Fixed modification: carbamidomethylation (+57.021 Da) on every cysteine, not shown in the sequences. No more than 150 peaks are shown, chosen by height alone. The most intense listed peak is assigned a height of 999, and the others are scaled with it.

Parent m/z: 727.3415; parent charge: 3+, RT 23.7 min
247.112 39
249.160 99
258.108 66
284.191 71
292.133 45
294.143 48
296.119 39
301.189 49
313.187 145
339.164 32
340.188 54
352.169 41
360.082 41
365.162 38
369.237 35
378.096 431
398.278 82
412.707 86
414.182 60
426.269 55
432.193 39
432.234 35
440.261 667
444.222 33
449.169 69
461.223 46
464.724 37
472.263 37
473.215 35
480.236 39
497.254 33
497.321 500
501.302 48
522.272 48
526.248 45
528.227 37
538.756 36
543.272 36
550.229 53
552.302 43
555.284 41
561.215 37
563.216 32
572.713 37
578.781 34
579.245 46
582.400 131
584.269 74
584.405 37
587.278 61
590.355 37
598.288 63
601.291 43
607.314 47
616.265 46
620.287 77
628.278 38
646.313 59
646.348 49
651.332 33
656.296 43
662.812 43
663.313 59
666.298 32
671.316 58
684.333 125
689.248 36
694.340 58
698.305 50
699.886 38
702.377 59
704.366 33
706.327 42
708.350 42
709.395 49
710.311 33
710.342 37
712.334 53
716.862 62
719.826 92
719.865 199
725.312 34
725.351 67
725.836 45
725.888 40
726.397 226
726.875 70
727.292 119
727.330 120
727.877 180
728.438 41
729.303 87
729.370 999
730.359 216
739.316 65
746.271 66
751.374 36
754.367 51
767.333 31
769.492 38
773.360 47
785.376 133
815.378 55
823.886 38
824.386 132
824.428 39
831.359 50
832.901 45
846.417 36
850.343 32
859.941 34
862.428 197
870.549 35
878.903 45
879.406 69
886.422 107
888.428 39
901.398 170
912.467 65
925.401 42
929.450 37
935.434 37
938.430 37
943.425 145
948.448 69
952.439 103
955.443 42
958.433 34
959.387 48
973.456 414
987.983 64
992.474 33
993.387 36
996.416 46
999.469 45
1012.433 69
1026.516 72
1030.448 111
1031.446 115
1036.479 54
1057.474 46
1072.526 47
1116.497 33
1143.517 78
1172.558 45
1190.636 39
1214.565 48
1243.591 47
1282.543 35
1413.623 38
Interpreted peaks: a2 249.160; y7-NH3²⁺ 339.164; y12²⁺ 587.278; y6 607.314; y7 694.340; y16²⁺ 773.360; y17-NH3²⁺ 815.378; y17²⁺ 823.886; y9 862.428; y18-H2O²⁺ 879.406; b18-NH3²⁺ 901.398; y19-H2O²⁺ 943.425; y19²⁺ 952.439; y11 1036.479
Top hit: LYQETSIDGHSSPASSSAQSK
Reliability: fairly confident
Calculated monoisotopic mass: 2179.0029 Da
Error: -0.1 ppm
Matched intensity: 10%
Bond coverage: 8 of 20

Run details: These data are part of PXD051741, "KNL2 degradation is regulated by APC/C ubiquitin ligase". The material is from Arabidopsis thaliana. The study asks how the kinetochore protein KNL2 is degraded in Arabidopsis and tests the role of the APC/C ubiquitin ligase. Tagged KNL2 was affinity-purified from Arabidopsis suspension cells, and the co-purified proteins were identified by gel-based LC-MS/MS to find interaction partners, including ubiquitin-pathway proteins. The sample: extract: IgG bead affinity purification, in-gel tryptic digest. The protease used was trypsin. These spectra were measured on maXis.